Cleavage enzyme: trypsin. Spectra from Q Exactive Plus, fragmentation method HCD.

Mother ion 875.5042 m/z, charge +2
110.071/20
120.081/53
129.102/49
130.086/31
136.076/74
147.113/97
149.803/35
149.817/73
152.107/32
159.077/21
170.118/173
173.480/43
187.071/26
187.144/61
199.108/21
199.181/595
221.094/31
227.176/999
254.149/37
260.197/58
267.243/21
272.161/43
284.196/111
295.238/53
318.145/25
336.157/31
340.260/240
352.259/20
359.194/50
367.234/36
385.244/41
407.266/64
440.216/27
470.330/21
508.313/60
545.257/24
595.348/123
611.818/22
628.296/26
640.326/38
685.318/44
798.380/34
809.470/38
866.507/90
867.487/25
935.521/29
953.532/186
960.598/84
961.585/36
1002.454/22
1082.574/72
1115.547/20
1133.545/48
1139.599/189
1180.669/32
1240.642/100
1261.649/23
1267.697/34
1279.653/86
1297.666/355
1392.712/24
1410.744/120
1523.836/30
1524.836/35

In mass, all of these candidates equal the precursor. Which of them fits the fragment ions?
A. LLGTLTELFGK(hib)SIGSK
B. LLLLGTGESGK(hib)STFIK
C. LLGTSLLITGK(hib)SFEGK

Which one? B, LLLLGTGESGK(hib)STFIK.

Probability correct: 90%
Interpreted peaks:
  227.18 b2
  199.18 a2
  1297.67 y12
  340.26 b3
  1139.60 y10
  953.53 y8
  595.35 y5
  1410.74 y13
  284.20 internal LLG
  1240.64 y11
  147.11 y1
  866.51 y7
  1279.65 y12-18
  1082.57 y9
  407.27 y3
  508.31 y4
  260.20 y2
  120.08 imm. F
  359.19 internal SGK(hib)
  129.10 y1-18
  272.16 internal GK(hib)
  385.24 internal LLGT
  809.47 y6
  640.33 y12-18^2
  1524.84 y14+i
  336.16 internal STF
  130.09 y1-17
  1523.84 y14
  935.52 y8-18
  187.07 internal GE
  318.15 internal STF-18
  611.82 y11-18^2
  159.08 internal GT